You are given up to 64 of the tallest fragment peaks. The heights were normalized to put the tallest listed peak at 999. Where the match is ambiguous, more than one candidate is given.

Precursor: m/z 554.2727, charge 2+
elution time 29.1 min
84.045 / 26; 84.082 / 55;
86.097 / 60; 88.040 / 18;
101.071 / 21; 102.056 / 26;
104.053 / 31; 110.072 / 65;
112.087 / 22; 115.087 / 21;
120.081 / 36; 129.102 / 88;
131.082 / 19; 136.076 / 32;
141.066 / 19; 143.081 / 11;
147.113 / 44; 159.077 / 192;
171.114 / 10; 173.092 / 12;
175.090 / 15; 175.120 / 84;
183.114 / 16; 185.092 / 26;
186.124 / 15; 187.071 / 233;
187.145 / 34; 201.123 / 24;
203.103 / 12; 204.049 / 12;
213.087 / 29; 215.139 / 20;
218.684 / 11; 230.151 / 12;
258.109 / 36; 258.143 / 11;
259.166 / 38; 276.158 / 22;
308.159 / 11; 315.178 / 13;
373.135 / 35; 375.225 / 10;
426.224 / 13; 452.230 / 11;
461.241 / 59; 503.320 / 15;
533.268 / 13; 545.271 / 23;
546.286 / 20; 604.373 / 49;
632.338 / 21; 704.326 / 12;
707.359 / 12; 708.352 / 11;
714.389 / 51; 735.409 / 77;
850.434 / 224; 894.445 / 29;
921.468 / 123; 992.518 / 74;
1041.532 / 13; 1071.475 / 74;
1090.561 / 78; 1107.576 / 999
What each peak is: 84.045 -> immonium E-18; 84.082 -> immonium K-17; 88.040 -> a1; 102.056 -> immonium E; 104.053 -> immonium M; 129.102 -> y1-18; 147.113 -> y1; 159.077 -> a2; 187.071 -> b2; 258.109 -> b3; 258.143 -> y2-18; 276.158 -> y2; 373.135 -> b4; 375.225 -> y3; 452.230 -> y8-18^2; 461.241 -> y8^2; 503.320 -> y4; 545.271 -> p-18^2; 604.373 -> y5; 735.409 -> y6; 850.434 -> y7; 921.468 -> y8; 992.518 -> y9
Best candidate: DAADMTKVEK
Confidence in the match: 99%
PTMs: none | Theoretical neutral mass: 1106.5278 Da | Cleavages seen: 9 of 9 | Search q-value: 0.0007 | Protein: Heat shock 70 kDa protein 4 (HSPA4, P34932) | Order not fixed by the main ion series: none

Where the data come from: Sampled organism(s): Homo sapiens. The study maps the MHC class I immunopeptidome of human melanoma to identify tumor antigens for immunotherapy. HLA class I-bound peptides were immunopurified and sequenced by LC-MS/MS, and the peptides were identified against sample-specific databases built from RNA-sequencing. The deposited runs come from several melanoma samples (cell lines or tumor tissues), each injected once or twice, with no treatment groups. Recorded for this sample: extract: MHC class I immunoprecipitated peptides. Enzyme: none (no digestion step). Tandem mass spectra were obtained on orbitrap.